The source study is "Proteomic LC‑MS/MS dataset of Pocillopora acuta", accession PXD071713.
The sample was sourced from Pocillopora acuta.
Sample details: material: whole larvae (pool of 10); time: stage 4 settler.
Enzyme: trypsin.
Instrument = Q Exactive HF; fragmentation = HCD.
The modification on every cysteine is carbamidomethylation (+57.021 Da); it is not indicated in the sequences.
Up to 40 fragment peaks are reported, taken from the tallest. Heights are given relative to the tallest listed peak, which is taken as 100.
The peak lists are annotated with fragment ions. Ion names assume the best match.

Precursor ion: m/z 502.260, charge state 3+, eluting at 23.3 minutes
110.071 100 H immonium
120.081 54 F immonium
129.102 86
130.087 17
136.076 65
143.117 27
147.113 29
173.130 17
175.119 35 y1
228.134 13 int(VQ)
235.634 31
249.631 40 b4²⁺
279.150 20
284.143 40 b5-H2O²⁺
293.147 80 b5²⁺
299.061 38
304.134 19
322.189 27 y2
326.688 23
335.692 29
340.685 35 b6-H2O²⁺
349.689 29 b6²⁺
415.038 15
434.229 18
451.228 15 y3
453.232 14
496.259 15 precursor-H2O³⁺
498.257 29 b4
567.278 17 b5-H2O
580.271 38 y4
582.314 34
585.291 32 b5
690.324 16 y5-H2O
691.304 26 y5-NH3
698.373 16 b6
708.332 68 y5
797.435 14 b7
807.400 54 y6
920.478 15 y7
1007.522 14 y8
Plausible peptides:
#1 RFGHSLVQEEFR (prob. 0.99)
PTMs: none
Chemical formula: C67H101N21O19
Calculated monoisotopic mass: 1503.7583 Da
Cleavages seen: 8 of 11
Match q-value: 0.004
From protein: Peroxidase (PMEA_00003783, A0AAU9WDK4)
Location: 510-521
Neutral mass: 1503.758 Da
Termini: one end was not made by the enzyme